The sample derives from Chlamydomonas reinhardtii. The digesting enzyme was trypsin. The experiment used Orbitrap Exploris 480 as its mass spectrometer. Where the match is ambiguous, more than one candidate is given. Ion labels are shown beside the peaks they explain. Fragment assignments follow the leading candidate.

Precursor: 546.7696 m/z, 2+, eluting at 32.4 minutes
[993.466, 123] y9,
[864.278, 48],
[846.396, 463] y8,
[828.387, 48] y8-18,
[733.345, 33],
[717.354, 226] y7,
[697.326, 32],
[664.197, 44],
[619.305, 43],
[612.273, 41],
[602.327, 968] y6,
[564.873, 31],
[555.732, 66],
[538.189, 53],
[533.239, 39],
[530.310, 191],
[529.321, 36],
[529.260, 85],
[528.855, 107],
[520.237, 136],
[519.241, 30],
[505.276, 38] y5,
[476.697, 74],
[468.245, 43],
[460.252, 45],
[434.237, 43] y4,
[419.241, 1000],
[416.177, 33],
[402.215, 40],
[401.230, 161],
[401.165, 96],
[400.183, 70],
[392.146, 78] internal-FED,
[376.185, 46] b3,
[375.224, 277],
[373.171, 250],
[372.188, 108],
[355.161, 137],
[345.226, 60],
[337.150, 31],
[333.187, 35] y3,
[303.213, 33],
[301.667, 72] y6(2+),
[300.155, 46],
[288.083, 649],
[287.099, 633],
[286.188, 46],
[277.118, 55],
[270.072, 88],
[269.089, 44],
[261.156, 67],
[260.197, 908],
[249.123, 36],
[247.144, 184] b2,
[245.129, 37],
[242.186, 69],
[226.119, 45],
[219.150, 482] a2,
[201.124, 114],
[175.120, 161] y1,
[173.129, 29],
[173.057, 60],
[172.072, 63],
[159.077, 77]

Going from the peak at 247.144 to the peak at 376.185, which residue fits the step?
For a gap of 129.041, the match is glutamate (E), with residue mass 129.043.

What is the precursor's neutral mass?
1091.525 Da, from (m/z − 1.00728) × 2.

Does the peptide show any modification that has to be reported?
No reportable modification.

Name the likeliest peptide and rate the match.
  VFEDPATGTR (prob. 99%)

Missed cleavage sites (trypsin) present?
None were missed.

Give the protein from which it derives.
Uncharacterized protein (CHLRE_02g095148v5, A0A2K3E1X4), residues 174 to 183.

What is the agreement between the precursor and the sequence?
Theory gives m/z 546.7696; the error is then -0.1 ppm.